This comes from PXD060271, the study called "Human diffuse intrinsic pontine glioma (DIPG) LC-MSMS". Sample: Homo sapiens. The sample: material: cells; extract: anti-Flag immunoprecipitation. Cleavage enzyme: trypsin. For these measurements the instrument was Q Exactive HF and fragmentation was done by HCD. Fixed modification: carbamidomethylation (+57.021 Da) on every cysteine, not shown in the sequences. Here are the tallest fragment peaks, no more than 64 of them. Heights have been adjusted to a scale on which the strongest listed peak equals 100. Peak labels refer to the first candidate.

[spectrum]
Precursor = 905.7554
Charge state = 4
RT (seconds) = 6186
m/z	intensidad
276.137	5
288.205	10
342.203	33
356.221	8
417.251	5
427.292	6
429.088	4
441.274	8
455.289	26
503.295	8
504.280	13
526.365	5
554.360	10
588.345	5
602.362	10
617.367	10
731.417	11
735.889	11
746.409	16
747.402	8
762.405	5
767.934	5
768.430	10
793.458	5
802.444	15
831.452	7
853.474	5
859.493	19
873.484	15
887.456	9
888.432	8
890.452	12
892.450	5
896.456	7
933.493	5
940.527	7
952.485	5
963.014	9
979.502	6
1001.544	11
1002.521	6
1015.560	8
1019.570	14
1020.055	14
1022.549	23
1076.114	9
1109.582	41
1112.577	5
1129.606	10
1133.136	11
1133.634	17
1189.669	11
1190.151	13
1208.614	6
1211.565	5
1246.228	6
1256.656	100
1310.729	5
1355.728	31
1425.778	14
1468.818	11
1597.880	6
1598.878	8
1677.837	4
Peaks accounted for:
288.21	y2
342.20	LVE internal
441.27	VLVE internal
503.30	y4
602.36	y5
731.42	y6
793.46	b21+++
802.44	y7
873.48	y8
887.46	b8-NH3
963.01	b17++
1001.54	y9
1019.57	b18++
1022.55	y18-H2O++
1076.11	b19++
1112.58	y10-NH3
1129.61	y10
1133.14	b20++
1133.63	b20++ isotope
1189.67	b21++
1246.23	b22++
Best hit: RPLHETAVLVEDVVHTQLINLLQQAAEVSQLR (prob. 0.90)
Molecular formula: C159H267N47O49
Precursor mass error: +2.2 ppm
Protein: Transcription initiation protein SPT3 homolog (SUPT3H, O75486)
Position in protein: 42-73
Species: Homo sapiens
Order not fixed by the main ion series: R1-Q17, S29-Q30, L31-R32